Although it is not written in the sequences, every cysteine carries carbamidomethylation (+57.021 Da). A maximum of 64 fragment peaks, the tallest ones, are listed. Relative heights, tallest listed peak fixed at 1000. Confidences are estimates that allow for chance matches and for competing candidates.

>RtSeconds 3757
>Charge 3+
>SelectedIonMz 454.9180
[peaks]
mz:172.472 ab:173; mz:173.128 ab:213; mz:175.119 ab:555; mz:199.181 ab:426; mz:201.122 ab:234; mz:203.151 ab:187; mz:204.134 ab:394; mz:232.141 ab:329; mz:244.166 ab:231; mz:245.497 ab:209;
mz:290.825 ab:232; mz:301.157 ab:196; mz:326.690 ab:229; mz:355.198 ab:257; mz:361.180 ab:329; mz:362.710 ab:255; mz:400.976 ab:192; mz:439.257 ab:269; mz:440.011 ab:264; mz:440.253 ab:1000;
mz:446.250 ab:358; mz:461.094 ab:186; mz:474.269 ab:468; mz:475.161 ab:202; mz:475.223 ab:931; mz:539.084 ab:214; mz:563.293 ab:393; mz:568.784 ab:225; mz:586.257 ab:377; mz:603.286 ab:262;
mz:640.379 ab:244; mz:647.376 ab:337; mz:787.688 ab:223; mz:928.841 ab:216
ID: LIKEYIQNEGR
Match probability: 99%
Could also be: none close
Modifications: none
Molecular formula: C60H99N17O19
Theoretical neutral mass: 1361.7303 Da
Error: +1.4 ppm
Explained intensity: 35%
Bonds covered: 7 of 10
Protein: Uncharacterized protein (aq_374, O66697)
Location: 68-78
Order not fixed by the main ion series: K3-Y5
Explained peaks: 175.119: y1, 199.181: a2, 232.141: y2, 361.180: y3, 475.223: y4, 568.784: y9^2, 586.257: y5-NH3, 603.286: y5, 647.376: b5

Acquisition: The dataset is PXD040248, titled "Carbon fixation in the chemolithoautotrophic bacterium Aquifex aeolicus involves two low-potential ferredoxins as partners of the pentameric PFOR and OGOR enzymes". This one is from Aquifex aeolicus. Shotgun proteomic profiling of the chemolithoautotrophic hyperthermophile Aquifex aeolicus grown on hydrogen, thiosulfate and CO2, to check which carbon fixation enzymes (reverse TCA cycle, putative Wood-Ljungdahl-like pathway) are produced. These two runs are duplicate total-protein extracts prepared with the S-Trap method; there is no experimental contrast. Recorded for this sample: strain: VF5; material: cells; medium: SME mineral medium with H2/CO2 and thiosulfate; time: late exponential phase; extract: soluble fraction. enzyme=trypsin. Recorded with HCD fragmentation (instrument: Q Exactive).